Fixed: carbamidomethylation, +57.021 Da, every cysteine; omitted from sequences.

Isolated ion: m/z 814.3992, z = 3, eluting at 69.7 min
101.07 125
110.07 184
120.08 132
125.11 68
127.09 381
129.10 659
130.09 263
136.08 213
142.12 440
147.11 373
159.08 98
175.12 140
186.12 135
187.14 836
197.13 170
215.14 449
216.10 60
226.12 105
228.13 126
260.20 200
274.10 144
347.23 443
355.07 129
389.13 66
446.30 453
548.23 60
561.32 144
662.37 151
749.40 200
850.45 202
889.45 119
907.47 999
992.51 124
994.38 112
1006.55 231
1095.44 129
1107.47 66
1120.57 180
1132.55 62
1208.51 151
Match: ITGDDSM(ox)RTSQLNVGTSTDVSLK 99%
Monoisotopic mass: 2440.1751 Da | Matched intensity: 73% | Bonds covered: 13 of 22 | From protein: Filamin-C (FLNC, Q14315) | Position in protein: 1946-1968 | Organism: Homo sapiens
Matched peaks: 907.47 [y9], 187.14 [a2], 129.10 [y1-H2O], 446.30 [y4], 215.14 [b2], 347.23 [y3], 147.11 [y1], 130.09 [y1-NH3], 1006.55 [y10], 850.45 [y8], 260.20 [y2], 749.40 [y7], 1120.57 [y11], 197.13 [b2-H2O], 662.37 [y6], 1208.51 [b11], 274.10 [int TGD], 561.32 [y5], 228.13 [int LN], 101.07 [imm(Q)], 889.45 [y9-H2O], 159.08 [int TG], 389.13 [int TGDD], 216.10 [int SQ]

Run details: Sample source (organism): Homo sapiens. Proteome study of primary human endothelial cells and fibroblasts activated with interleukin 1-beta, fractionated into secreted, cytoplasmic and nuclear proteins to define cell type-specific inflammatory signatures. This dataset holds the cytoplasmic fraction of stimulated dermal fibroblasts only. The sample: material: primary fibroblasts; treatment: interleukin 1-beta; extract: cytoplasmic fraction; method: Q Exactive, data-dependent, label-free. The sample was digested using trypsin. These are HCD spectra.